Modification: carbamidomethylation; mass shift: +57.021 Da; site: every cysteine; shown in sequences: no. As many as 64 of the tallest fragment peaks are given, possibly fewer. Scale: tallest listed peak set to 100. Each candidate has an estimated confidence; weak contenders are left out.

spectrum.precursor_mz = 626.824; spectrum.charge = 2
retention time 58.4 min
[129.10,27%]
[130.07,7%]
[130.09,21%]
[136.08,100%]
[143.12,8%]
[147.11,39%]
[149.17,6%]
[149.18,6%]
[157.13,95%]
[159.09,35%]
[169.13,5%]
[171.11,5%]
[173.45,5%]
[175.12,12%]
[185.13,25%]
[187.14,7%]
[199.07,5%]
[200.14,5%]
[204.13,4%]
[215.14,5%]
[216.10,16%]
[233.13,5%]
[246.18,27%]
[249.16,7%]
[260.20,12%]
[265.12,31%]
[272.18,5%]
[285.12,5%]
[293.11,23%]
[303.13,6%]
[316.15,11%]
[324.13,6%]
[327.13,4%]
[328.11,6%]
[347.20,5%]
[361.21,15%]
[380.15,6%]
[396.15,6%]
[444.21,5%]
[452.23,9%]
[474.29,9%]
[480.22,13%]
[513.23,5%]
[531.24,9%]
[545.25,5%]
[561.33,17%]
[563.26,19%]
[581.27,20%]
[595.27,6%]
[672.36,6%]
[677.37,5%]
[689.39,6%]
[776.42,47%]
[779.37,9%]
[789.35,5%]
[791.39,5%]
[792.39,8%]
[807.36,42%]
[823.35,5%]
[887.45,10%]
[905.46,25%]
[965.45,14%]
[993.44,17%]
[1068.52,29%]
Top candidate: AIYESQSLDVK
Reliability: high
Bonds covered: 9 of 10
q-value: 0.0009
Protein: BD-FAE-like domain-containing protein (HMPREF0397_0856, D5RCC1)
Protein positions: 19-29
Neutral mass: 1251.633 Da
Residues the ladder does not order: A1-I2
Peak annotations:
y1 +K: 147.11
y2 +V: 246.18
y3 +D: 361.21
y4 +L: 474.29
y5 +S: 561.33
y6 +Q: 689.39
y7 +S: 776.42
y8 +E: 905.46
y9 +Y: 1068.52
b2 +AI: 185.13
y1-H2O: 129.10
y1-NH3: 130.09
y6-NH3: 672.36
y8-H2O: 887.45
a2: 157.13
SQ internal: 216.10
YE-CO internal: 265.12
SQS-H2O internal: 285.12
YE internal: 293.11
SQS internal: 303.13
SLD internal: 316.15
YES internal: 380.15
QSLD internal: 444.21
imm. Y: 136.08

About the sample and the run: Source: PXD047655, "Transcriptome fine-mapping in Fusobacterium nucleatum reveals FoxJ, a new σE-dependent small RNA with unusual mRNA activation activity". The sample under study is from Fusobacterium nucleatum subsp. nucleatum ATCC 23726. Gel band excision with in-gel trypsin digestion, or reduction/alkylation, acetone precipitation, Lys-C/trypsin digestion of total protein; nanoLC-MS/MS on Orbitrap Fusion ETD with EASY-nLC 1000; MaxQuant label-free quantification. Protease for the digest: trypsin. Instrument = Orbitrap Fusion; fragmentation = HCD.